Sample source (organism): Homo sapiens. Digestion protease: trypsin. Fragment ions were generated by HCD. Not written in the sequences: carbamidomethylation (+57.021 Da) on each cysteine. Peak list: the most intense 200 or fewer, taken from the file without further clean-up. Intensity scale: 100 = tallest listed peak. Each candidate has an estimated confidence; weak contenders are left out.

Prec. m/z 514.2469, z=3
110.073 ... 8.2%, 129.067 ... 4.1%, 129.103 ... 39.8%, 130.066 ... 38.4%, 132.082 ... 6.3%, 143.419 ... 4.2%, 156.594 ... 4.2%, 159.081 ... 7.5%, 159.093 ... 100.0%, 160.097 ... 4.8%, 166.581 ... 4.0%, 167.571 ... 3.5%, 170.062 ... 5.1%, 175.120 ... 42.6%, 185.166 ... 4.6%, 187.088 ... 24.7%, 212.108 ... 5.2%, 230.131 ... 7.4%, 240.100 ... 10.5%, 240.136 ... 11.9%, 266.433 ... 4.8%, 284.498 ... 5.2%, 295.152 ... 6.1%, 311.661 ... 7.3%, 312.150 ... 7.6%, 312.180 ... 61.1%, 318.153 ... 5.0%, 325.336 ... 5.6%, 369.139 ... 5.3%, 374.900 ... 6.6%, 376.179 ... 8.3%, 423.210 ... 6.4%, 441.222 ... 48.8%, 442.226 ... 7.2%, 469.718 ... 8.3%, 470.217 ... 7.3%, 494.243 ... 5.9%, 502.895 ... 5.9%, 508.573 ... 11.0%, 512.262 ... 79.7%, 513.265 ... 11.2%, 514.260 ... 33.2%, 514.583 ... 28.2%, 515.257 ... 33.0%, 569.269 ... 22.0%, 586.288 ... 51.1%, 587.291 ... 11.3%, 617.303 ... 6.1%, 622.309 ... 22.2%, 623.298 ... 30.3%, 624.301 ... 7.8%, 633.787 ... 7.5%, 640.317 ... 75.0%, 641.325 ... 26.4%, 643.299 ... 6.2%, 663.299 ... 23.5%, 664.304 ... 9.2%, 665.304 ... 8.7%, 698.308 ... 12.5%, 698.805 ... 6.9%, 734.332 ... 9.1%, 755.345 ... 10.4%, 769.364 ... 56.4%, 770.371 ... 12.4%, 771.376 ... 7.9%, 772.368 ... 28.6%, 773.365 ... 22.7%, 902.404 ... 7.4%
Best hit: KQEEAWEQAQ(+0.98)HR 99%
Chemical formula: C65H97N21O23 | Theoretical neutral mass: 1539.7066 Da | Matched intensity: 64% | Protein: Interleukin-9 receptor (IL9R, Q01113) | Residues: 187-198 | Organism: Homo sapiens | Order not fixed by the main ion series: K1-A5
Peak annotations:
110.073,imm(H)
156.594,y2 2+
159.093,imm(W)
160.097,imm(W) isotope
175.120,y1
240.136,b2-NH3
295.152,y2-NH3
312.150,y5-NH3 2+
312.180,y2
376.179,y6-H2O 2+
423.210,y3-H2O
441.222,y3
442.226,y3 isotope
508.573,parent-NH3 3+
512.262,y4
513.265,y4 isotope
586.288,b5
587.291,b5 isotope
623.298,y5-NH3
624.301,y5-NH3 isotope
633.787,y10-H2O 2+
640.317,y5
641.325,y5 isotope
698.308,y11-NH3 2+
698.805,y11-NH3 2+ isotope
755.345,b6-NH3
769.364,y6
770.371,y6 isotope
771.376,y6 2nd isotope
772.368,b6
773.365,b6 isotope